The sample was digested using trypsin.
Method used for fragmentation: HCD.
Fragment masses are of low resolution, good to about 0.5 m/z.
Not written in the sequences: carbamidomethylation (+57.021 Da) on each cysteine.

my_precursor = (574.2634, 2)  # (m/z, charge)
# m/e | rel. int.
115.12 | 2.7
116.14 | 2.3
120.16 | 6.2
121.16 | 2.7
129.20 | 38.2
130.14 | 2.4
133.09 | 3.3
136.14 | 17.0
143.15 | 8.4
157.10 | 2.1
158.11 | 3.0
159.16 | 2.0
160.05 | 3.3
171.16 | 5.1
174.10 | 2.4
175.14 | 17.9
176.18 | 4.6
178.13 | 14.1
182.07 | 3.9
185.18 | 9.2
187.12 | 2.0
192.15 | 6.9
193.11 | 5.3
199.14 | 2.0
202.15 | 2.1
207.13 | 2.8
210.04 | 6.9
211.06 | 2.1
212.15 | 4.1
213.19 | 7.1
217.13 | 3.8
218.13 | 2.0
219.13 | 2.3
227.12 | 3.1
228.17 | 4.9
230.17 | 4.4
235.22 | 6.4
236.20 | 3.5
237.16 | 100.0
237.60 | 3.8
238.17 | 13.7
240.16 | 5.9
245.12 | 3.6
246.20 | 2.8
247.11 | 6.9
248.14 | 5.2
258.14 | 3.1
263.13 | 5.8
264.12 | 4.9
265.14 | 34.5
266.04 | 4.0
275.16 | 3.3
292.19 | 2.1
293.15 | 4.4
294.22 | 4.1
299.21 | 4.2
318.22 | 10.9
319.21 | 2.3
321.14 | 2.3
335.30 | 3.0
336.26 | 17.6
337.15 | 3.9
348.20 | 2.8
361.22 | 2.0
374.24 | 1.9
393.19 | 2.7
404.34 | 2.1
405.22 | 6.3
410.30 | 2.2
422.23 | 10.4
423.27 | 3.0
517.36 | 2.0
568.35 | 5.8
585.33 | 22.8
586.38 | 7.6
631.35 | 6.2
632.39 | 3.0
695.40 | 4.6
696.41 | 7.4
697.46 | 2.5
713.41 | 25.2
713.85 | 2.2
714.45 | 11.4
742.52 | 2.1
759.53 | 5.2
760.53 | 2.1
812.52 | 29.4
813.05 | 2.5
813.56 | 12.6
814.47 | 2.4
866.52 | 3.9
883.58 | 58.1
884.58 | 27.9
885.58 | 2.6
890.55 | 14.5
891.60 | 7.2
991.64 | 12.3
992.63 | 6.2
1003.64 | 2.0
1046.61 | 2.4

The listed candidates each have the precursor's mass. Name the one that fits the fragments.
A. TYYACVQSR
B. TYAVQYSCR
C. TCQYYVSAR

TYAVQYSCR (B). Matching the b and y ions to the spectrum gives 5 for A, 12 for B and 4 for C.

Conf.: 0.99
Marked peaks: y1 175.14, y2 335.30, y3 422.23, y4 585.33, y5 713.41, y6 812.52, y7 883.58, y8 1046.61, b2 265.14, b3 336.26, y3-NH3 405.22, y4-NH3 568.35, y5-H2O 695.40, y5-NH3 696.41, y7-NH3 866.52, b2-H2O 247.11, a2 237.16, b3-H2O or y2-NH3 318.22, Imm-Y 136.14, y3 isotope 423.27, y4 isotope 586.38, y5-NH3 isotope 697.46, y7 isotope 884.58